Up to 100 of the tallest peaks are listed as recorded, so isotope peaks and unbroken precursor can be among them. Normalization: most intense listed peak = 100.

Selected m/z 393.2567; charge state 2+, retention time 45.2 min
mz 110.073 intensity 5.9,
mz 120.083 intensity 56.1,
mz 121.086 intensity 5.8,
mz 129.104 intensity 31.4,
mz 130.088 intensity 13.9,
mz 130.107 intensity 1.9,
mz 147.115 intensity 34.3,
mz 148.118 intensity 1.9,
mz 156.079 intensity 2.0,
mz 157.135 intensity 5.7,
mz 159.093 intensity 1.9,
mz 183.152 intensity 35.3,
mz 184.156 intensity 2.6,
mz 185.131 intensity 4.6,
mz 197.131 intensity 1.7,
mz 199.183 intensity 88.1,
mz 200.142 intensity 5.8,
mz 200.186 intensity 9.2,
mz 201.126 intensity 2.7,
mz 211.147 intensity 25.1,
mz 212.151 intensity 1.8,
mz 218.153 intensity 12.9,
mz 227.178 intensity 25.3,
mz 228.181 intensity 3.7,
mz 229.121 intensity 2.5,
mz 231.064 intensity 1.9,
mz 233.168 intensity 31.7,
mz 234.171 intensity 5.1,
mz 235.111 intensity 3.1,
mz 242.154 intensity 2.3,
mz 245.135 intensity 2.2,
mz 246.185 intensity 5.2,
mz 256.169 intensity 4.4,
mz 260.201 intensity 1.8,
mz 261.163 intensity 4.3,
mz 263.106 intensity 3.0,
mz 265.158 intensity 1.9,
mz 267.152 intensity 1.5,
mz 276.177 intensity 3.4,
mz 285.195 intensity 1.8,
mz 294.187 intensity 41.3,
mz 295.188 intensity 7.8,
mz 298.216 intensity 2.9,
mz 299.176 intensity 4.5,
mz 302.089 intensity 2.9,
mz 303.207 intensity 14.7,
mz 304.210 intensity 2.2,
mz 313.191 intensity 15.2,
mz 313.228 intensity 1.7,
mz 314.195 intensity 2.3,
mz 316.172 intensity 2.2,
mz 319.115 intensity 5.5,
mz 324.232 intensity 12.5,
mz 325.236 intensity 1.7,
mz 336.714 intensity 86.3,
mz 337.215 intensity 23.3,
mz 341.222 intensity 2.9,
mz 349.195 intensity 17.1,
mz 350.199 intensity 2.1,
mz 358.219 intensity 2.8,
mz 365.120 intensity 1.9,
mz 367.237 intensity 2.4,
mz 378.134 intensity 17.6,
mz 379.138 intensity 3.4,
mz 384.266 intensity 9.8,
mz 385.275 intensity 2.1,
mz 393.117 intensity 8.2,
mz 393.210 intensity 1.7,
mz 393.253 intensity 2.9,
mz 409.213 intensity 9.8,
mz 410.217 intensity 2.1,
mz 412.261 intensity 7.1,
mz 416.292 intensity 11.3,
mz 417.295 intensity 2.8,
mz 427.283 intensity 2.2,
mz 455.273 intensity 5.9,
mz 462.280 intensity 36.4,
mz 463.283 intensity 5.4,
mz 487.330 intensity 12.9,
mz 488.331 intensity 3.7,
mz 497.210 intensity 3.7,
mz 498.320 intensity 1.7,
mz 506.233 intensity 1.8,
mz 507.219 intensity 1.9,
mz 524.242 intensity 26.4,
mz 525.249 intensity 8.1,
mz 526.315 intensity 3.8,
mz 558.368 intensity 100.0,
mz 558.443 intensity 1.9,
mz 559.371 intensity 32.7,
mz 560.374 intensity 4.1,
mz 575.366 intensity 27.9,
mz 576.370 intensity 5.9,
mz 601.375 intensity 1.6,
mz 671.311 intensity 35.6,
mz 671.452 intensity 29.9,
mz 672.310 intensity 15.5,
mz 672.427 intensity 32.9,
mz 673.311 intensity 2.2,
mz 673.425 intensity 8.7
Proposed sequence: LPIIMAK
Confidence: confident
Could also be: -
Modified residues: none; Error: +13.7 ppm; Explained intensity: 33%; Cleavages seen: 6 of 6; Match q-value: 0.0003; Residues the ladder does not order: none
Interpreted peaks:
147.12: y1 +K
218.15: y2 +A
349.20: y3 +M
462.28: y4 +I
575.37: y5 +I
336.71: y6²⁺ +P
211.15: b2 +LP
324.23: b3 +I
129.10: y1-H2O
130.09: y1-NH3
200.14: y2-H2O
201.13: y2-NH3
183.15: a2
316.17: internal IMA
358.22: internal IIM
455.27: internal PIIM
526.32: internal PIIMA
130.11: y1-H2O isotope
148.12: y1 isotope
184.16: a2 isotope
212.15: b2 isotope
325.24: b3 isotope
337.22: y6²⁺ isotope
350.20: y3 isotope
463.28: y4 isotope
576.37: y5 isotope
Another precursor seems to contribute: LLAALGVK, 2+, precursor 392.77. Ions: b2 227.18, y2 246.19, b3 298.22, y3 303.21, y4 416.29, y5 487.33, y6 558.37, y7 671.45

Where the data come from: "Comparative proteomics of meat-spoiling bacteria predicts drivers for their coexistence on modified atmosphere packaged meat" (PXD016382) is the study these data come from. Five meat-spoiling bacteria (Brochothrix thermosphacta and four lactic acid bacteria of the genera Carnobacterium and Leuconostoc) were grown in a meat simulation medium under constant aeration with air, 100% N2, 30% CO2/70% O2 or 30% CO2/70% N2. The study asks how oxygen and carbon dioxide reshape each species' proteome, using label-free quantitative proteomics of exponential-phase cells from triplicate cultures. Sample conditions: material: bacterial cells; medium: meat simulation medium; time: exponential growth phase. Peptides were produced with trypsin as the protease. These are HCD spectra acquired on Q Exactive HF-X.